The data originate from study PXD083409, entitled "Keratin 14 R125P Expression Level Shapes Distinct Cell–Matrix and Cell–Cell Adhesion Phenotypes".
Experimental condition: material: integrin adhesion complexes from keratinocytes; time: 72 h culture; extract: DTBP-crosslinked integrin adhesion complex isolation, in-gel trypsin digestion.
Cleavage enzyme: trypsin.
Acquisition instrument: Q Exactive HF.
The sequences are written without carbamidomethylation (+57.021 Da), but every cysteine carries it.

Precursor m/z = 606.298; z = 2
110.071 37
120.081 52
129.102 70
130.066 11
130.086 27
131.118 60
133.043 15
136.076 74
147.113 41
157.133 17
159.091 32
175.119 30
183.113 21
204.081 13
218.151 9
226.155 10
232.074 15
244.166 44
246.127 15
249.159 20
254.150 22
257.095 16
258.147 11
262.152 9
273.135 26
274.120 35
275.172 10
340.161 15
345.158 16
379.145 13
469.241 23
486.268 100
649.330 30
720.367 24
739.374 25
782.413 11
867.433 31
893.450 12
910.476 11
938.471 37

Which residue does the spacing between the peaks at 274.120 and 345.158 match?
The gap comes to 71.038. The residue that fits is alanine (A), residue mass 71.037.

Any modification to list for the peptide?
No.

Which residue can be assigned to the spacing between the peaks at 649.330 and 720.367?
Measured gap 71.037 versus residue mass 71.037: a match to alanine (A).

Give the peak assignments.
147.113: y1 +K | 275.172: y2 +Q | 486.268: y4 +PN | 649.330: y5 +Y | 720.367: y6 +A | 867.433: y7 +F | 938.471: y8 +A | 274.120: b2 +LC | 345.158: b3 +A | 129.102: y1-18 | 130.086: y1-17 | 258.147: y2-17 | 469.241: y4-17 | 246.127: a2 | 204.081: int(CA-28) | 232.074: int(CA) | 340.161: int(PNQ) | 379.145: int(CAF) | 120.081: imm. F | 133.043: imm. C(cam) | 136.076: imm. Y

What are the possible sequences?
{"LCAFAYPNQK": 0.99}

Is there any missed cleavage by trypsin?
Zero missed sites.

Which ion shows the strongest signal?
m/z: 486.268 | Ion: y4 | Description: the last 4 residues (PNQK), charge 1+